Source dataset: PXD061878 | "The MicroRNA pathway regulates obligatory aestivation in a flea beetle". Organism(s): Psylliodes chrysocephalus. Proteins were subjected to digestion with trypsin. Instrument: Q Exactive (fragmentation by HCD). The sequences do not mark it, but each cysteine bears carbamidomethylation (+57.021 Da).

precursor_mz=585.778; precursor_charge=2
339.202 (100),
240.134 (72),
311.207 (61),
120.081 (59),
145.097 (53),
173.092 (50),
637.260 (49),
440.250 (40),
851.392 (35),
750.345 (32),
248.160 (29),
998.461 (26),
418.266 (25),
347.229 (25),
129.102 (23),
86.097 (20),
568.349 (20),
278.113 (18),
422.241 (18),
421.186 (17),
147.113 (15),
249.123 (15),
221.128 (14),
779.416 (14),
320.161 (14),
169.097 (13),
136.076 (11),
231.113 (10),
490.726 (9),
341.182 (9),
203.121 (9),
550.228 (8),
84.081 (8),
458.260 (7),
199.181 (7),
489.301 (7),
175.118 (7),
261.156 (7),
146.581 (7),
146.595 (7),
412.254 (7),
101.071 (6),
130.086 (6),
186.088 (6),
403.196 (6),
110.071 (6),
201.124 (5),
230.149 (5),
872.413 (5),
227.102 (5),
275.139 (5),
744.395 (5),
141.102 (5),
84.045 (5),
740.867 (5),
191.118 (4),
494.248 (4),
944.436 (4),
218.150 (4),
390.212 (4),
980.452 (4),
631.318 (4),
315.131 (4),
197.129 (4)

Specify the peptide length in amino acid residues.
Residue count: 10.

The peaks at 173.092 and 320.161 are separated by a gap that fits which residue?
Gap: 147.069 | Match: phenylalanine (F) | Residue mass: 147.068

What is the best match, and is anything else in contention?
TAFTLSECNK (very high, 99%)

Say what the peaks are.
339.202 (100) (unassigned),
240.134 (72) (unassigned),
311.207 (61) (unassigned),
120.081 (59) (imm(F)),
145.097 (53) (a2),
173.092 (50) (b2),
637.260 (49) (y5),
440.250 (40) (unassigned),
851.392 (35) (y7),
750.345 (32) (y6),
248.160 (29) (unassigned),
998.461 (26) (y8),
418.266 (25) (unassigned),
347.229 (25) (unassigned),
129.102 (23) (y1-H2O),
86.097 (20) (imm(L/I)),
568.349 (20) (unassigned),
278.113 (18) (unassigned),
422.241 (18) (unassigned),
421.186 (17) (y3),
147.113 (15) (y1),
249.123 (15) (unassigned),
221.128 (14) (unassigned),
779.416 (14) (unassigned),
320.161 (14) (b3),
169.097 (13) (unassigned),
136.076 (11) (unassigned),
231.113 (10) (unassigned),
490.726 (9) (y8-H2O++),
341.182 (9) (unassigned),
203.121 (9) (unassigned),
550.228 (8) (y4),
84.081 (8) (imm(K-NH3)),
458.260 (7) (unassigned),
199.181 (7) (unassigned),
489.301 (7) (unassigned),
175.118 (7) (unassigned),
261.156 (7) (y2),
146.581 (7) (unassigned),
146.595 (7) (unassigned),
412.254 (7) (unassigned),
101.071 (6) (unassigned),
130.086 (6) (y1-NH3),
186.088 (6) (unassigned),
403.196 (6) (b4-H2O),
110.071 (6) (unassigned),
201.124 (5) (unassigned),
230.149 (5) (unassigned),
872.413 (5) (unassigned),
227.102 (5) (unassigned),
275.139 (5) (unassigned),
744.395 (5) (unassigned),
141.102 (5) (unassigned),
84.045 (5) (imm(E-H2O)),
740.867 (5) (unassigned),
191.118 (4) (unassigned),
494.248 (4) (unassigned),
944.436 (4) (unassigned),
218.150 (4) (unassigned),
390.212 (4) (unassigned),
980.452 (4) (y8-H2O),
631.318 (4) (unassigned),
315.131 (4) (unassigned),
197.129 (4) (unassigned)

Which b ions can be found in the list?
b2 and b3.